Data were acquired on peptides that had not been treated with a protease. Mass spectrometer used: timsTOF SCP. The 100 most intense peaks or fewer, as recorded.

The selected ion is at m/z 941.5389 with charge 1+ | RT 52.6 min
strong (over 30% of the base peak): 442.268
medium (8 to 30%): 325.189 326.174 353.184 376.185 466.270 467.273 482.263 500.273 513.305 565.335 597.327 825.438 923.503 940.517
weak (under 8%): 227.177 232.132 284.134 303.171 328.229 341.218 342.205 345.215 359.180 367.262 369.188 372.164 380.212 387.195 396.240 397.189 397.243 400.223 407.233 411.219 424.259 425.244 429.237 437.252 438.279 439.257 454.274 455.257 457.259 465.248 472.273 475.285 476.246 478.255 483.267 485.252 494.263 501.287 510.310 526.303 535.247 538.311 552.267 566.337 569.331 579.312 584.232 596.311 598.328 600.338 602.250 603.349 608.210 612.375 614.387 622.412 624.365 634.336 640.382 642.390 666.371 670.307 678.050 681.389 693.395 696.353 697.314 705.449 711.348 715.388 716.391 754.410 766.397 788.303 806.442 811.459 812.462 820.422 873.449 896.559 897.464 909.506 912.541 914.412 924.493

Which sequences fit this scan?
LLDSAPLNV
Estimated confidence: 0.99

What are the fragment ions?
232.132 y2; 345.215 y3; 442.268 y4; 513.305 y5; 600.338 y6; 227.177 b2; 342.205 b3; 429.237 b4; 500.273 b5; 597.327 b6; 424.259 y4-H2O; 425.244 y4-NH3; 482.263 b5-H2O; 579.312 b6-H2O; 806.442 b8-H2O; 472.273 a5; 569.331 a6; 325.189 int(PLN); 387.195 int(LDSA); 483.267 b5-H2O isotope; 598.328 b6 isotope

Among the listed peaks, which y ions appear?
y2, y3, y4, y5 and y6.